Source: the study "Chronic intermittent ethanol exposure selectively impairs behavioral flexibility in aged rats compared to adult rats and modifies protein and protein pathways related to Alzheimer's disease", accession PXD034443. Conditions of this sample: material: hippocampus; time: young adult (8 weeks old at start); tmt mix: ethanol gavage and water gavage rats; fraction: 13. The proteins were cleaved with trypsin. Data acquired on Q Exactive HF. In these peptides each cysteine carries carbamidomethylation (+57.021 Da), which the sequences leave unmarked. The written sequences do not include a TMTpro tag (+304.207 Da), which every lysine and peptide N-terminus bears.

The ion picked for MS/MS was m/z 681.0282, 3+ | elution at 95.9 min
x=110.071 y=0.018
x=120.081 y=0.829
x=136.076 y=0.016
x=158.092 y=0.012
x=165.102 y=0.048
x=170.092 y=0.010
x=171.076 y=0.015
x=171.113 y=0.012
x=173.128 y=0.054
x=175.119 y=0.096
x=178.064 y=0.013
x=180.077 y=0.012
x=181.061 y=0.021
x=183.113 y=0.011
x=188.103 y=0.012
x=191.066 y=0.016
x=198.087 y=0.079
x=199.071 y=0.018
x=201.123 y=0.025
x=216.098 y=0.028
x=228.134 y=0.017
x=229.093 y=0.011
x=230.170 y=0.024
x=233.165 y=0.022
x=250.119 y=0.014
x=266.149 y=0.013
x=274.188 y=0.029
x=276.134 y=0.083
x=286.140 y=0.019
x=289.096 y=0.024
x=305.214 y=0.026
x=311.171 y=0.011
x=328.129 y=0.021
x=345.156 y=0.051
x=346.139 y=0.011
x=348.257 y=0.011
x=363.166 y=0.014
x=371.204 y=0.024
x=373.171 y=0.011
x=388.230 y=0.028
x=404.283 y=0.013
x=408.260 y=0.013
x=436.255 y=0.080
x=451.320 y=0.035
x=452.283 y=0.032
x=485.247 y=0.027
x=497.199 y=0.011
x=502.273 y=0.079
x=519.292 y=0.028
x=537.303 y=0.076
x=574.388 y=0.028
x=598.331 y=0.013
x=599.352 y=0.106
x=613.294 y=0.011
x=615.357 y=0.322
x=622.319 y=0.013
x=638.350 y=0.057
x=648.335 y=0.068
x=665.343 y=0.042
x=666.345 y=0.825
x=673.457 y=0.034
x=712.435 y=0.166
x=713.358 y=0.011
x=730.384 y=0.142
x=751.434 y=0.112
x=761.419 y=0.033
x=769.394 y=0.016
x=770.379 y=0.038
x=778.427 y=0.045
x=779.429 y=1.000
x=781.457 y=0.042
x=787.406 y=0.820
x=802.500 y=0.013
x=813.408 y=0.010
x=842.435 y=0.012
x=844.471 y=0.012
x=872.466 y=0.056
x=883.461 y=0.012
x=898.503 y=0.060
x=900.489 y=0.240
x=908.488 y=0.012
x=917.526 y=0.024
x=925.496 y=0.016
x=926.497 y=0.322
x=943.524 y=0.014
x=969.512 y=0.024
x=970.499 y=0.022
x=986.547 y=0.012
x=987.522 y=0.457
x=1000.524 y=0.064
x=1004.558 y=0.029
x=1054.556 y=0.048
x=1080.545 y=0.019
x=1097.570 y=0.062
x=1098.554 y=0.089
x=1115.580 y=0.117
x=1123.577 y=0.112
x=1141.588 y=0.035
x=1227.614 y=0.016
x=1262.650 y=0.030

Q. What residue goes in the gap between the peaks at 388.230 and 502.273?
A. gap=114.043; residue=asparagine (N); residue mass=114.043

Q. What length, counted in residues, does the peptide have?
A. Length: 15 residues.

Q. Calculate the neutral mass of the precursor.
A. The calculation (m/z − 1.00728) × 3 returns 2040.063 Da.

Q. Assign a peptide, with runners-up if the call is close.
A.
1. MTELFQSLGDLNNVR | almost certain, 99%

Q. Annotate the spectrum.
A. F immonium at 120.081 | y1-NH3 at 158.092 | internal LG at 171.113 | internal SL-CO at 173.128 | y1 at 175.119 | internal SL-H2O at 183.113 | internal QS-CO at 188.103 | internal QS-H2O at 198.087 | internal SL at 201.123 | internal QS at 216.098 | internal LN at 228.134 | internal NN at 229.093 | y2 at 274.188 | internal FQ at 276.134 | internal LGD at 286.140 | cleaved tag at 305.214 | internal FQS-H2O at 345.156 | internal FQS at 363.166 | y3-NH3 at 371.204 | internal SLGD at 373.171 | y3 at 388.230 | a1 at 408.260 | b1 at 436.255 | y4-NH3 at 485.247 | y4 at 502.273 | b2-H2O at 519.292 | b2 at 537.303 | y5-NH3 at 598.331 | y5 at 615.357 | a3 at 638.350 | b3-H2O at 648.335 | b3 at 666.345 | y6-NH3 at 713.358 | y6 at 730.384 | a4 at 751.434 | b4-H2O at 761.419 | y7-H2O at 769.394 | y7-NH3 at 770.379 | b4 at 779.429 | y7 at 787.406 | y8-NH3 at 883.461 | a5 at 898.503 | y8 at 900.489 | b5-H2O at 908.488 | b5 at 926.497 | y9-H2O at 969.512 | y9-NH3 at 970.499 | y9 at 987.522 | b6 at 1054.556 | y10-H2O at 1097.570 | y10-NH3 at 1098.554 | y10 at 1115.580 | b7-H2O at 1123.577 | b7 at 1141.588 | y11 at 1262.650

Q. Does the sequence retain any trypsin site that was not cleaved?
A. Missed cleavages: none.

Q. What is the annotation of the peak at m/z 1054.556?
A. That's b6 at m/z 1054.556, in other words the first 6 residues (MTELFQ), charge 1+.

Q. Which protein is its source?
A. Utrophin (Utrn, G3V7L1), residues 2832 to 2846 (other genes whose proteins hold it: 1).